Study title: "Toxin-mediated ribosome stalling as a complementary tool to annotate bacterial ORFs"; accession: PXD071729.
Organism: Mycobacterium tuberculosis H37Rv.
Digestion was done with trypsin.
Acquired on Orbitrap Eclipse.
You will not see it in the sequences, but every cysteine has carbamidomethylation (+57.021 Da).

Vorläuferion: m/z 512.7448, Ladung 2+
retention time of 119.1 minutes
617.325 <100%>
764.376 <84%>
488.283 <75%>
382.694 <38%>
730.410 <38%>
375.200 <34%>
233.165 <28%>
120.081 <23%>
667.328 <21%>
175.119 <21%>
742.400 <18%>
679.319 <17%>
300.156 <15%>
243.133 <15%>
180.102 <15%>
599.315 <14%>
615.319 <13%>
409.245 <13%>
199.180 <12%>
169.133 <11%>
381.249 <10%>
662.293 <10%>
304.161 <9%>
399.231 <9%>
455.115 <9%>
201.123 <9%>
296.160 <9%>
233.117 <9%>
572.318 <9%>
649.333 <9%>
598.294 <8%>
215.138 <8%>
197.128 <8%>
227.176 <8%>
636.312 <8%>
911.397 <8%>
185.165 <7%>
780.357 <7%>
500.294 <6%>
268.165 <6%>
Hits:
- LMDLM[Oxidation]ETR (0.70)
- LM[Oxidation]DLMETR (0.20)
Protein match: DNA translocase FtsK (ftsK, P9WNA3)
Residues: 790-797
Identified fragments (first sequence):
617.325 <100%> ?
764.376 <84%> ?
488.283 <75%> ?
382.694 <38%> ?
730.410 <38%> ?
375.200 <34%> ?
233.165 <28%> ?
120.081 <23%> ?
667.328 <21%> ?
175.119 <21%> y1
742.400 <18%> ?
679.319 <17%> ?
300.156 <15%> ?
243.133 <15%> ?
180.102 <15%> ?
599.315 <14%> ?
615.319 <13%> ?
409.245 <13%> ?
199.180 <12%> ?
169.133 <11%> ?
381.249 <10%> ?
662.293 <10%> ?
304.161 <9%> ?
399.231 <9%> ?
455.115 <9%> ?
201.123 <9%> ?
296.160 <9%> ?
233.117 <9%> ?
572.318 <9%> ?
649.333 <9%> ?
598.294 <8%> ?
215.138 <8%> ?
197.128 <8%> ?
227.176 <8%> ?
636.312 <8%> ?
911.397 <8%> y7
185.165 <7%> ?
780.357 <7%> y6
500.294 <6%> ?
268.165 <6%> ?